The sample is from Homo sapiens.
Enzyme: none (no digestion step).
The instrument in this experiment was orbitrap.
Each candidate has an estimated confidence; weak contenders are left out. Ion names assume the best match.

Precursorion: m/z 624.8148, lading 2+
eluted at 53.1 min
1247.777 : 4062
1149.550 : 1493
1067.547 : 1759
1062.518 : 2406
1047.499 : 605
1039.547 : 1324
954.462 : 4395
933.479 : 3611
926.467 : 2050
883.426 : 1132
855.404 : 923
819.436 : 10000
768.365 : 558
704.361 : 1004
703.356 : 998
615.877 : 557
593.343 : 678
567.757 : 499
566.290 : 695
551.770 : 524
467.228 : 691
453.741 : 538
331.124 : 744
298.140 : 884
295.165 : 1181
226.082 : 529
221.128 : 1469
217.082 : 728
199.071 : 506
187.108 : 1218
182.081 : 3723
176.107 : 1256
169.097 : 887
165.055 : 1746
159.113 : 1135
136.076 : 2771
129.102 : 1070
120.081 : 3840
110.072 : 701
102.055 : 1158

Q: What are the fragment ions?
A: 182.081 -> y1 +Y, 295.165 -> y2 +L, 593.343 -> y5 +RAA, 819.436 -> y7 +PE, 933.479 -> y8 +N, 1062.518 -> y9 +E, 1149.550 -> y10 +S, 187.108 -> b2 +VS, 883.426 -> b8, 954.462 -> b9 +A, 1067.547 -> b10 +L, 169.097 -> b2-H2O, 298.140 -> b3-H2O, 159.113 -> a2, 926.467 -> a9, 1039.547 -> a10, 199.071 -> internal SE-H2O, 217.082 -> internal SE, 331.124 -> internal SEN, 102.055 -> immonium E, 136.076 -> immonium Y

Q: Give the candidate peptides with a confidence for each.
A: VSENPERAALY (prob. 0.99)